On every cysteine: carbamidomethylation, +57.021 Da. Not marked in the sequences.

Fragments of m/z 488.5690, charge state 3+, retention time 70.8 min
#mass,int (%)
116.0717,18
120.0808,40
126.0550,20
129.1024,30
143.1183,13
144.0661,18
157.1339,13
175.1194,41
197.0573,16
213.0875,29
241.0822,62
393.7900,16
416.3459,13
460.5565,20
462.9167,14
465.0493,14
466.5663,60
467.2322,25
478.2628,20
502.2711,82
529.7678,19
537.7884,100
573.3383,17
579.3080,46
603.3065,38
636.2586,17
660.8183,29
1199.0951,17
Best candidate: [Acetyl]-TDMAGLMERLER
Est. probability: 99%
Calculated monoisotopic mass: 1462.6908 Da; Error: -3.9 ppm; Share of listed intensity explained: 48%; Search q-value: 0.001; Protein: Adenylyl cyclase-associated protein 2 (Cap2, Q9CYT6); Residues: 2-13; Precursor neutral mass: 1462.685 Da
Labelled peaks:
537.7884 → y9²⁺
502.2711 → y8²⁺
241.0822 → b2-H2O
175.1194 → y1
603.3065 → y10²⁺
660.8183 → y11²⁺
116.0717 → a1
144.0661 → b1
573.3383 → y4

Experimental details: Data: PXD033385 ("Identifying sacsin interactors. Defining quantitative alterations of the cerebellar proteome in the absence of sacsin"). Organisms in this study: Homo sapiens and Mus musculus. Sample conditions: strain: C57BL/6; material: cerebellum; genotype: wild type; extract: whole tissue lysate (8 M urea); method: Orbitrap Exploris 480. Protease for the digest: trypsin. These are HCD spectra.